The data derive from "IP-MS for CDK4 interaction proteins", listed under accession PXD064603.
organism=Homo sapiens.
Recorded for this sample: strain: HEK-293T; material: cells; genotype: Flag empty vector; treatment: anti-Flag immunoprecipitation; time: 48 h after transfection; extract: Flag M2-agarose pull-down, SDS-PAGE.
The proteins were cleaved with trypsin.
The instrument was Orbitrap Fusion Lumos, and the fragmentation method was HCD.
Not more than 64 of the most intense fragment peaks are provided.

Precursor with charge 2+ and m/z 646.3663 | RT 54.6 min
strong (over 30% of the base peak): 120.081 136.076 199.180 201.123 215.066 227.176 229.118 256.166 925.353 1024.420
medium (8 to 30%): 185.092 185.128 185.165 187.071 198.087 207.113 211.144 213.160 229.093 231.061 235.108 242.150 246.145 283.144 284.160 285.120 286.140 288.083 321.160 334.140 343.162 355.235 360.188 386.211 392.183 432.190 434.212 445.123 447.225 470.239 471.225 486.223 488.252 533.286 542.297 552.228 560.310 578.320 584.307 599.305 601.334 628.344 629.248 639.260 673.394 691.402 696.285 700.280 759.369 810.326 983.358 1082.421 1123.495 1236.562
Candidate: IIYSTLLQNNI
Reliability: 0.99
PTMs: none
Matched intensity: 38%
Bonds covered: 6 of 10
Protein match: Mitochondrial outer membrane protein SLC25A46 (SLC25A46, Q96AG3)
Species: Homo sapiens
Interpreted peaks: 136.08 -> imm. Y; 199.18 -> a2; 227.18 -> b2; 229.12 -> y2-NH3; 246.15 -> y2; 343.16 -> y3-NH3; 355.24 -> int LLQ; 360.19 -> y3; 470.24 -> y4-H2O; 471.23 -> y4-NH3; 488.25 -> y4; 560.31 -> b5-H2O; 578.32 -> b5; 584.31 -> y5-NH3; 601.33 -> y5; 673.39 -> b6-H2O; 691.40 -> b6